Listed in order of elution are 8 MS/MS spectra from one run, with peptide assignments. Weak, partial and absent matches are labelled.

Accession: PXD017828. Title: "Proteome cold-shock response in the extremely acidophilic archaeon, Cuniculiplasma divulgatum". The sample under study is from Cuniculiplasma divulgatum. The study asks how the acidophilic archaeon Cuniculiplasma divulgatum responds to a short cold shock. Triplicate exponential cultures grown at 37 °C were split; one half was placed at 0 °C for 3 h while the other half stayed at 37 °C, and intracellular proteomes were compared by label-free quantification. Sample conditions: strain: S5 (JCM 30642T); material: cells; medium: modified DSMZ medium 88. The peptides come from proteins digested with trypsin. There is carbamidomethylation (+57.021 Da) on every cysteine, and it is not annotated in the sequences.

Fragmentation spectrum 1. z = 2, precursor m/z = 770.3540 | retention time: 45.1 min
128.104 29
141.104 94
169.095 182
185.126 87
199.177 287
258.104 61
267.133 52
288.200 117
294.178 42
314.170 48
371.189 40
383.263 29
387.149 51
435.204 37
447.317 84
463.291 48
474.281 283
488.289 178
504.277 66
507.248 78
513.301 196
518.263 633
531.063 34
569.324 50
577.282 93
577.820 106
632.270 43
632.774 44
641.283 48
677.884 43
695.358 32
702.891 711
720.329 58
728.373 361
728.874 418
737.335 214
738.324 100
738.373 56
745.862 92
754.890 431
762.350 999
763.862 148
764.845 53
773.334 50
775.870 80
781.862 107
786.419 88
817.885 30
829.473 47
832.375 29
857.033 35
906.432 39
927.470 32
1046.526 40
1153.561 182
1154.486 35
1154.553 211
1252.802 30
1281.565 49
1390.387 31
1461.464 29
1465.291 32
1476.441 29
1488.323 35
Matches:
- AADEPETAIYTCAK	0.60
Assigned peaks: 927.470 y8+ | 1153.561 y10+ | 577.282 y10++ | 258.104 b3+ | 387.149 b4+

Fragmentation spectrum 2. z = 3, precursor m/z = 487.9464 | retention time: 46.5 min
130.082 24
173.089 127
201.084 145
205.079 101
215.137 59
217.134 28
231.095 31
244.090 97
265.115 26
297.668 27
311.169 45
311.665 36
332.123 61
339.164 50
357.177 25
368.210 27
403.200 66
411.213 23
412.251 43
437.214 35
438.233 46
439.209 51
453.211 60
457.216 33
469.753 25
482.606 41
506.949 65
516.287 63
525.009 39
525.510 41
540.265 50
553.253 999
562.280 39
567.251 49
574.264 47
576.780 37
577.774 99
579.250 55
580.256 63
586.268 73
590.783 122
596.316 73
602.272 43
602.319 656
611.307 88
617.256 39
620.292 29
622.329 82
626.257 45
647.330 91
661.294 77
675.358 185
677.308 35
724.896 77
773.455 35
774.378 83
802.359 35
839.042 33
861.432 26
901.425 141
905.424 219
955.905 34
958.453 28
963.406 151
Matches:
- KLEGGHIMAIPAPK	0.60
Assigned peaks: 412.251 y4+ | 622.329 b6+ | 311.665 b6++ | 368.210 b7++ | 602.319 y12-NH3++

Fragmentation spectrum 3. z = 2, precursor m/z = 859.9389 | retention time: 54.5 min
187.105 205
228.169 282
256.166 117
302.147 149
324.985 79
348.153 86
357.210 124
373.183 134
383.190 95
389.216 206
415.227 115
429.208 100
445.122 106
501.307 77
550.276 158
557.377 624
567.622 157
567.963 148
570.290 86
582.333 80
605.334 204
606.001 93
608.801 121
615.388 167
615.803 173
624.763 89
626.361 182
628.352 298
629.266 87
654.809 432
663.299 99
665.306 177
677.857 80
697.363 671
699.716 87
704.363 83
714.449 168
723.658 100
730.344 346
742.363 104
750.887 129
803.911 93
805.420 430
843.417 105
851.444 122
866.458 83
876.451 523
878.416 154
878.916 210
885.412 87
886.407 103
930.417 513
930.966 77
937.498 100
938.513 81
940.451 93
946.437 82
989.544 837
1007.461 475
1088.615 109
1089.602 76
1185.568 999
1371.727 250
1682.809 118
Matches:
- FAEPDAVLATNTSNIR	0.90
Elemental formula: C74H119N21O26
Monoisotopic mass: 1717.8635 Da
Protein: 3-hydroxyacyl-CoA dehydrogenase (CPM_0172, A0A1N5SFC5)
Taxon: Cuniculiplasma divulgatum
Assigned peaks: 704.363 y6+ | 805.420 y7+ | 876.451 y8+ | 989.544 y9+ | 1088.615 y10+ | 1371.727 y13+ | 750.887 y14++ | 348.153 b3+ | 730.344 b7+ | 843.417 b8+ | 677.857 y13-NH3++ | 742.363 y14-NH3++

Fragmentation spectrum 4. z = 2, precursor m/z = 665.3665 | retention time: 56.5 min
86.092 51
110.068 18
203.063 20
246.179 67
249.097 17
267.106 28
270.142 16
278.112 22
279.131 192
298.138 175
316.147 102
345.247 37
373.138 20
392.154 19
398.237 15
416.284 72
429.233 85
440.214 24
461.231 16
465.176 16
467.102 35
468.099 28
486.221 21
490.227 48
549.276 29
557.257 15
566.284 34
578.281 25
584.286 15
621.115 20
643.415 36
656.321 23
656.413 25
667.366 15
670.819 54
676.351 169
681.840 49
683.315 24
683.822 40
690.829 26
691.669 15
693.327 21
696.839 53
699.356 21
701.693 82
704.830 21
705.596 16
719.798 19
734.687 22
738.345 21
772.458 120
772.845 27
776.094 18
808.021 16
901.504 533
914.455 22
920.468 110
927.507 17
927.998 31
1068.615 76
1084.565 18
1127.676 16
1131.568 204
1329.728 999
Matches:
- DSIIEENIAVVK	0.99
Elemental formula: C58H100N14O21
Monoisotopic mass: 1328.7187 Da
Protein: 2-oxoglutarate synthase subunit KorA (CPM_1378, A0A1N5VI61)
Taxon: Cuniculiplasma divulgatum
Assigned peaks: 246.179 y2+ | 345.247 y3+ | 416.284 y4+ | 643.415 y6+ | 772.458 y7+ | 901.504 y8+ | 1127.676 y10+ | 203.063 b2+ | 316.147 b3+ | 429.233 b4+ | 914.455 b8+ | 1084.565 b10+ | 298.138 b3-H2O+ | 1329.728 precursor+ | 398.237 int. NIAV | 486.221 int. IEEN

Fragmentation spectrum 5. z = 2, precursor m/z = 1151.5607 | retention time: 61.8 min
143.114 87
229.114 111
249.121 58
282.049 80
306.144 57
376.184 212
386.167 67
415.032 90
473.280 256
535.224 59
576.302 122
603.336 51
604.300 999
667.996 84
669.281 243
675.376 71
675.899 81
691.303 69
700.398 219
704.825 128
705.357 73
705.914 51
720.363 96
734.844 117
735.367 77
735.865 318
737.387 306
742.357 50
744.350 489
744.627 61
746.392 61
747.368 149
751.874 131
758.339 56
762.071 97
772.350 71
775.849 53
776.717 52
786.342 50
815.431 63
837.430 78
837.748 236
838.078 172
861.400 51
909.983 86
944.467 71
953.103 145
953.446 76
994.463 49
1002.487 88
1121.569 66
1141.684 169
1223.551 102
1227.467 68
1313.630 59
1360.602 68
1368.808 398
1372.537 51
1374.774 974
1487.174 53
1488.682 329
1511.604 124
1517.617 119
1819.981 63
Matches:
- AAYLGQDPGDISGLEDPSVIER	0.90
Elemental formula: C99H156N26O37
Monoisotopic mass: 2301.1125 Da
Protein: acetate--CoA ligase (CPM_0020, A0A1N5S075)
Taxon: Cuniculiplasma divulgatum
Assigned peaks: 603.336 y5+ | 700.398 y6+ | 815.431 y7+ | 944.467 y8+ | 306.144 b3+ | 604.300 b6+ | 735.367 y14-NH3++

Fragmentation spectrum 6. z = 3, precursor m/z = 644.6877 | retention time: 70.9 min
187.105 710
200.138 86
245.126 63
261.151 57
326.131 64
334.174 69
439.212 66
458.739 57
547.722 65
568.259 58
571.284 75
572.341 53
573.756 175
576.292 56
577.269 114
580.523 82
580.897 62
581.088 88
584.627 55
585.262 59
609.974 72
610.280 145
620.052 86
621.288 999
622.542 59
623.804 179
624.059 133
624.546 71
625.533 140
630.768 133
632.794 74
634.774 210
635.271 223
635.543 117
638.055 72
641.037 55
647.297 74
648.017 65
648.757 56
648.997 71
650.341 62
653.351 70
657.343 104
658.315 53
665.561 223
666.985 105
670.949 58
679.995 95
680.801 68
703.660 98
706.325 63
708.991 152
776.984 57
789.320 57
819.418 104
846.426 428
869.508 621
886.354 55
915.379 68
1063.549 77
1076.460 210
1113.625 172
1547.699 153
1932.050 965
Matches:
- EKYGVEIPFPIIADVNK	0.90
Elemental formula: C91H142N20O26
Monoisotopic mass: 1931.0404 Da
Protein: Peroxiredoxin (CPM_1688, A0A1N5W8P0)
Taxon: Cuniculiplasma divulgatum
Assigned peaks: 261.151 y2+ | 869.508 y8+ | 1113.625 y10+ | 706.325 b6+ | 819.418 b7+ | 458.739 b8++ | 1063.549 b9+

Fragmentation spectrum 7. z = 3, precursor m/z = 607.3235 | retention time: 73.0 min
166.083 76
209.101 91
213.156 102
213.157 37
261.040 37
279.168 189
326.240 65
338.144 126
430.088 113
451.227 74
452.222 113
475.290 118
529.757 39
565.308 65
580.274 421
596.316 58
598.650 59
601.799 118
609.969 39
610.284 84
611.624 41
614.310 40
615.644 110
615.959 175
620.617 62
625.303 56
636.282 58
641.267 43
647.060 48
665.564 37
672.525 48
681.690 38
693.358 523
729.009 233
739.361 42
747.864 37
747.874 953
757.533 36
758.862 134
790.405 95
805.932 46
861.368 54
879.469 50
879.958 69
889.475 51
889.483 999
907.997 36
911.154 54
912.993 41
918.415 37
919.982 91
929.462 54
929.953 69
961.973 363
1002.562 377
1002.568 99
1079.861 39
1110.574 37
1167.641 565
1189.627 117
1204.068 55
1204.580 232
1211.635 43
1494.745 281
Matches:
- LVLPADTNVFNALYGGR	0.90
Elemental formula: C83H130N22O24
Monoisotopic mass: 1818.9628 Da
Protein: Acyl-CoA hydrolase (CPM_1194, A0A1N5V0Q0)
Taxon: Cuniculiplasma divulgatum
Assigned peaks: 452.222 y4+ | 565.308 y5+ | 1110.574 y10+ | 1211.635 y11+ | 1494.745 y14+ | 747.874 y14++ | 213.157 b2+ | 326.240 b3+ | 739.361 y14-NH3++

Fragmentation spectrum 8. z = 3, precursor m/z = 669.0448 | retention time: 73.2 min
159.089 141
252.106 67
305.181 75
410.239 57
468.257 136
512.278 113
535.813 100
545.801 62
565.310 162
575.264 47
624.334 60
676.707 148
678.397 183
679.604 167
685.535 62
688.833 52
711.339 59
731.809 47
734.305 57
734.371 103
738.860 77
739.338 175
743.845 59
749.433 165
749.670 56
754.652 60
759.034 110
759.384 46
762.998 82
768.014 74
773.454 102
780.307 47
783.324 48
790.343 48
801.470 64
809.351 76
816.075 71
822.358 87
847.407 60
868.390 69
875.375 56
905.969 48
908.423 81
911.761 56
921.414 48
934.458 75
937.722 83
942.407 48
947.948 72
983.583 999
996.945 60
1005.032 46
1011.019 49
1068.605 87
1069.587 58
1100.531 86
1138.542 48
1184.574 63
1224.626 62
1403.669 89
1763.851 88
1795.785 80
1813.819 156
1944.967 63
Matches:
- HNISIIAWSPLAQGVLTGK	0.90
Elemental formula: C92H149N25O25
Monoisotopic mass: 2004.1156 Da
Assigned peaks: 305.181 y3+ | 773.454 y8+ | 983.583 y10+ | 535.813 y11++ | 252.106 b2+ | 565.310 b5+ | 678.397 b6+ | 749.433 b7+ | 468.257 b8++ | 410.239 int. PLAQ | 159.089 Imm-W